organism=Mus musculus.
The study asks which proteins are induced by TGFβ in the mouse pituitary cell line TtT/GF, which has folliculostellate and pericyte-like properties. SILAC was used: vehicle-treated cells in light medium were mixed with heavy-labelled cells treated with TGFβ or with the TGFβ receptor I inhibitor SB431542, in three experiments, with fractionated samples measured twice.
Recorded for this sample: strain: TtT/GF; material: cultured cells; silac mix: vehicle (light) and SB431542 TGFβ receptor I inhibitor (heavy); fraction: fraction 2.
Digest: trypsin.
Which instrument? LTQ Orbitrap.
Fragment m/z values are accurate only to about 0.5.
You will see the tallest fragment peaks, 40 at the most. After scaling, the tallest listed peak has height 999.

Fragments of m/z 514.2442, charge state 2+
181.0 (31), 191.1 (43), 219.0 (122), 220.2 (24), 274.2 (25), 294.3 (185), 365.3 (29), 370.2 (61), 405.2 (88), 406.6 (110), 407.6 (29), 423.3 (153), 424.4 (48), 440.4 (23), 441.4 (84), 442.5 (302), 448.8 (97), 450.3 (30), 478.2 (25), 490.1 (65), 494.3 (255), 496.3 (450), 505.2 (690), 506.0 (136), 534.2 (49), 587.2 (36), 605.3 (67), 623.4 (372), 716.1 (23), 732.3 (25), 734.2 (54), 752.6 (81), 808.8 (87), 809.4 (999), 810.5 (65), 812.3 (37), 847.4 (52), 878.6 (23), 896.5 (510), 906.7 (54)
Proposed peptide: MSGEEAEIR[Label:13C(6)]
Confidence in the match: very strong
Mods: a heavy SILAC label on R9
Theoretical neutral mass: 1026.4747 Da
Precursor mass error: -0.9 ppm
Share of listed intensity explained: 70%
Cleavages seen: 7 of 8
Protein's organism: Mus musculus
Precursor neutral mass: 1026.474 Da
Assignments:
181.0 31 y1
191.1 43 a2
219.0 122 b2
220.2 24 ?
274.2 25 ?
294.3 185 y2
365.3 29 ?
370.2 61 ?
405.2 88 b4
406.6 110 ?
407.6 29 ?
423.3 153 y3
424.4 48 y3 13C
440.4 23 ?
441.4 84 ?
442.5 302 ?
448.8 97 y8++
450.3 30 ?
478.2 25 ?
490.1 65 ?
494.3 255 y4
496.3 450 ?
505.2 690 precursor-H2O++
506.0 136 ?
534.2 49 b5
587.2 36 b6-H2O
605.3 67 b6
623.4 372 y5
716.1 23 ?
732.3 25 ?
734.2 54 b7
752.6 81 ?
808.8 87 ?
809.4 999 y7
810.5 65 y7 13C
812.3 37 ?
847.4 52 b8
878.6 23 y8-H2O
896.5 510 y8
906.7 54 ?